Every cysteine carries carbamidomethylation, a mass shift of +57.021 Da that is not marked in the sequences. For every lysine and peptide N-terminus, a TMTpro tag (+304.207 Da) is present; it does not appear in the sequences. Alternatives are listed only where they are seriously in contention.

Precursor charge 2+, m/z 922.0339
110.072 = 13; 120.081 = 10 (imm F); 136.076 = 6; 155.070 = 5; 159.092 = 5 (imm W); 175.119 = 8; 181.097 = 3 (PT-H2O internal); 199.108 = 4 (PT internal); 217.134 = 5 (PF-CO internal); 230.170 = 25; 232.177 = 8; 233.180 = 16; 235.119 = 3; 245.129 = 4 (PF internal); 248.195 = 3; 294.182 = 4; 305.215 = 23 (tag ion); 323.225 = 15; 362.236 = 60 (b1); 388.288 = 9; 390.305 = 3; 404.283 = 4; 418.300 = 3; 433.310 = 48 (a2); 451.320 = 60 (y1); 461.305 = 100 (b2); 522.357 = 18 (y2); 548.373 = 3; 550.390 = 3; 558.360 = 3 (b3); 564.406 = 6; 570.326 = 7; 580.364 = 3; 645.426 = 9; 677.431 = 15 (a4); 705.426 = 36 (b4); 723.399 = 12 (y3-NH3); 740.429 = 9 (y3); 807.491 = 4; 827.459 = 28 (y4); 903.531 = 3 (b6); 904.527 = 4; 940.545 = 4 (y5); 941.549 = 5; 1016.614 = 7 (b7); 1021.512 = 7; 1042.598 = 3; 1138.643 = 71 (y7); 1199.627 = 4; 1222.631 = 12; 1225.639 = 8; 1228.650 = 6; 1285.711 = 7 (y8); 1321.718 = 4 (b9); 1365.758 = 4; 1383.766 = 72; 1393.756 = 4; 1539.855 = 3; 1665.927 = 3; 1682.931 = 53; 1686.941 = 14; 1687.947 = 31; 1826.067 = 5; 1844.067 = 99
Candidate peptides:
- GVPFPTLSW(diox)AK: highly likely
PTMs: dioxidation on W9
Calculated monoisotopic mass: 1842.0537 Da
Precursor mass error: -0.2 ppm
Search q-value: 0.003
Neutral mass: 1842.053 Da

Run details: The sample was taken from Python bivittatus. The sample: material: heart ventricle tissue; mixed: pooled feeding timepoints (TMT multiplex). Digestion protease: trypsin. Source instrument: Q Exactive HF-X. Fragments with a clear isotope pattern were recalculated as singly charged ions.